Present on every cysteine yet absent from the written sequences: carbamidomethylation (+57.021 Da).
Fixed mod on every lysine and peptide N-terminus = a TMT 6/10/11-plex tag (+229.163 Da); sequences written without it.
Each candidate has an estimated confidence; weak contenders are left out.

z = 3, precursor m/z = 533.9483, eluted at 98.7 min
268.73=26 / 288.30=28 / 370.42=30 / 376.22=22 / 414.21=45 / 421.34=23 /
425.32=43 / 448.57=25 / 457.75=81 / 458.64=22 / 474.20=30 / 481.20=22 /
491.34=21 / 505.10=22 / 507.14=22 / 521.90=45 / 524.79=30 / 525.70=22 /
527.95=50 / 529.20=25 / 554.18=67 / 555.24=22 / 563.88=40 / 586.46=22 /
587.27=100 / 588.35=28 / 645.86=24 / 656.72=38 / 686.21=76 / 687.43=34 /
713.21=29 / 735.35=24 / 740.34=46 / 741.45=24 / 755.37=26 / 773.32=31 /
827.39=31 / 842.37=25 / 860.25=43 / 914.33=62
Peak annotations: b3 at 587.27; y7 2+ at 457.75; b4 at 686.21; y4 at 554.18; y7 at 914.33; precursor-H2O 3+ at 527.95; y5 at 740.34; y6 2+ at 414.21; y3 at 425.32; b6 at 860.25; y9 2+ at 563.88; b9 2+ at 656.72; y6 at 827.39; b5 at 773.32; b2 at 474.20; b10 2+ at 713.21; y2 at 288.30; b5-H2O at 755.37; b6-H2O at 842.37; y5 13C at 741.45; y9 3+ at 376.22; y8 2+ at 507.14; y4 13C at 555.24
Candidates, best first:
1. EDLVSSWEHIR, probability 0.99
Calculated mass: 1598.8256 Da; Precursor error: -1.6 ppm; Share of listed intensity explained: 69%; Bonds covered: 9 of 10; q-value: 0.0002; Organism: Homo sapiens; Precursor neutral mass: 1598.823 Da; Stretches of unproven order: E1-D2

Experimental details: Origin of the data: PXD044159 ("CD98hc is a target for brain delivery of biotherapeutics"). The material is from Homo sapiens. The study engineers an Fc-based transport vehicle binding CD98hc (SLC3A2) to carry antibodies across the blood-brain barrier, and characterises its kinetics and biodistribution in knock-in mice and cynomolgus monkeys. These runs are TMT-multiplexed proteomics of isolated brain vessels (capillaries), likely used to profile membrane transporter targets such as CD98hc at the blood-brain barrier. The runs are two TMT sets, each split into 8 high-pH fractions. Proteolysis: trypsin. Instrument: Orbitrap Fusion, CID. Fragment m/z values are accurate only to about 0.5.